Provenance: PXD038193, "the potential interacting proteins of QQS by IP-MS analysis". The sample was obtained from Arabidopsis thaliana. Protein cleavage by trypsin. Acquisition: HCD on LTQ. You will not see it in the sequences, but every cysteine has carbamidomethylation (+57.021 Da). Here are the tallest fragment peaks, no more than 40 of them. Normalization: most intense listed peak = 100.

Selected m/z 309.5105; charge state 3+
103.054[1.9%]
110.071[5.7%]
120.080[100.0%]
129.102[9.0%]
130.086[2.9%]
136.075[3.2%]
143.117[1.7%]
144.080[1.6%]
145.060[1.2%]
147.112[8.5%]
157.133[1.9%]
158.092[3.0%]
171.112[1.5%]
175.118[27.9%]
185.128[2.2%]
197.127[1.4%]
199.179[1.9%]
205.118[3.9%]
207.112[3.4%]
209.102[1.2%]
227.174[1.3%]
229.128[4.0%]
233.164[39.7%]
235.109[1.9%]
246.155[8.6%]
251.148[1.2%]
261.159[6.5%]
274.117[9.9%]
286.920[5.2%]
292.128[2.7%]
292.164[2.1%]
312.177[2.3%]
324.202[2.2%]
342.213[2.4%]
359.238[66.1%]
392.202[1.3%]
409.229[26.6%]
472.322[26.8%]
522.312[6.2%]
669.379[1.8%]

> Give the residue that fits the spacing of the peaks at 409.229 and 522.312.
The gap equals 113.083 and corresponds to leucine or isoleucine (L/I), which has a residue mass of 113.084.

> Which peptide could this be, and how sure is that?
LGSFLPHR, 0.99

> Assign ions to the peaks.
mz,ion
175.118,y1
312.177,y2
409.229,y3
205.118,y3(2+)
522.312,y4
669.379,y5
171.112,b2
158.092,y1-17
392.202,y3-17
143.117,a2
145.060,int(GS)
207.112,int(SF-28)
233.164,int(FL-28)
235.109,int(SF)
261.159,int(FL)
274.117,int(GSF-18)
292.128,int(GSF)
110.071,imm(H)
120.080,imm(F)

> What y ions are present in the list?
y1, y2, y3, y4 and y5.

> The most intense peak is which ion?
m/z 120.080: imm(F), the immonium ion of phenylalanine.

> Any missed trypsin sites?
None were missed.